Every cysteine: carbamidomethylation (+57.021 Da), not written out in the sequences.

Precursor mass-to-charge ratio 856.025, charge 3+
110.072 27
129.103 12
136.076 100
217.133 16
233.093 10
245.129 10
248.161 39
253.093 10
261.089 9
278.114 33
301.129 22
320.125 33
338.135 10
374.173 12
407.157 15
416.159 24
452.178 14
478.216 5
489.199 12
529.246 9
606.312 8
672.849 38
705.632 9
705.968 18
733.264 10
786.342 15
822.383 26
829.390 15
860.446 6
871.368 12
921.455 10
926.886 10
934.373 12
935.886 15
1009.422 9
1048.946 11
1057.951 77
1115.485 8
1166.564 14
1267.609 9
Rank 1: SSYNPFEDEDDTGSTVSEKDDTK, probability 99%
Chemical formula: C105H156N26O49
Explained intensity: 66%
Cleavages seen: 12 of 22
Source protein: Protein kinase C and casein kinase substrate in neurons protein 2 (PACSIN2, Q9UNF0)
Measured neutral mass: 2565.053 Da
Order taken from the database: S1-Y3, D8-D11, G13-T15, S17-E18, T22-K23
Explained peaks:
m/z 129.103: y1-H2O
m/z 136.076: imm. Y
m/z 217.133: internal-PF-CO
m/z 245.129: internal-PF
m/z 248.161: y2
m/z 278.114: internal-YN
m/z 320.125: b3-H2O
m/z 338.135: b3
m/z 374.173: internal-PFE
m/z 452.178: b4
m/z 478.216: y4
m/z 489.199: internal-PFED
m/z 606.312: y5
m/z 822.383: y7
m/z 871.368: y16(2+)
m/z 921.455: y8
m/z 926.886: y17-H2O(2+)
m/z 935.886: y17(2+)
m/z 1009.422: y18(2+)
m/z 1048.946: y19-H2O(2+)
m/z 1057.951: y19(2+)
m/z 1166.564: y11
m/z 1267.609: y12

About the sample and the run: The origin of the sample is Homo sapiens. MS2 fragmentation method: HCD.